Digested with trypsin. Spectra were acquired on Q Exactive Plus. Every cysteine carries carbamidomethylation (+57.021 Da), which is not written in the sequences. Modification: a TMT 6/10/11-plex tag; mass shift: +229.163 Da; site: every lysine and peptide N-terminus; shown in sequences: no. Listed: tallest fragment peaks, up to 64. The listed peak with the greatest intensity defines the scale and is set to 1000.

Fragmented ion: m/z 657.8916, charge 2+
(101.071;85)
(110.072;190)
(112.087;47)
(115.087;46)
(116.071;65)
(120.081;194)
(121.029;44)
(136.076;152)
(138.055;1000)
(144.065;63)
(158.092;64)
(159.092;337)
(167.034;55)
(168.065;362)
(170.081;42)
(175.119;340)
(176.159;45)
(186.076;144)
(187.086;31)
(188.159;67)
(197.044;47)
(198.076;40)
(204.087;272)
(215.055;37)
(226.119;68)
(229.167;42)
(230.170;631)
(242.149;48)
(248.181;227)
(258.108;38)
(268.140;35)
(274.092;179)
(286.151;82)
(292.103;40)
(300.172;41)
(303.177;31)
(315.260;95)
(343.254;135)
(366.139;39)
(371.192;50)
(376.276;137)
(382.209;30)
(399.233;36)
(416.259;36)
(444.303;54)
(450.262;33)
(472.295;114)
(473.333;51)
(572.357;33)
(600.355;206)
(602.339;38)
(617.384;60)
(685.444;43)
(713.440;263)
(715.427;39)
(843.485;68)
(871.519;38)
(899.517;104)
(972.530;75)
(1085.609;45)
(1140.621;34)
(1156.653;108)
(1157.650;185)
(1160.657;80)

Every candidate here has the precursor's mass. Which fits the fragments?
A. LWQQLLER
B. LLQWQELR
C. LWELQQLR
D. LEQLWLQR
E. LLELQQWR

Final answer: D, LEQLWLQR.

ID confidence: 0.99
Peak identities:
* 101.071 = Q immonium
* 112.087 = R-NH3 immonium
* 158.092 = y1-NH3
* 159.092 = W immonium
* 175.119 = y1
* 230.170 = tag ion
* 286.151 = y2-NH3
* 303.177 = y2
* 315.260 = a1
* 343.254 = b1
* 371.192 = internal EQL
* 399.233 = y3-NH3
* 416.259 = y3
* 444.303 = a2
* 472.295 = b2
* 572.357 = a3
* 600.355 = b3
* 602.339 = y4
* 685.444 = a4
* 713.440 = b4
* 715.427 = y5
* 843.485 = y6
* 871.519 = a5
* 899.517 = b5
* 972.530 = y7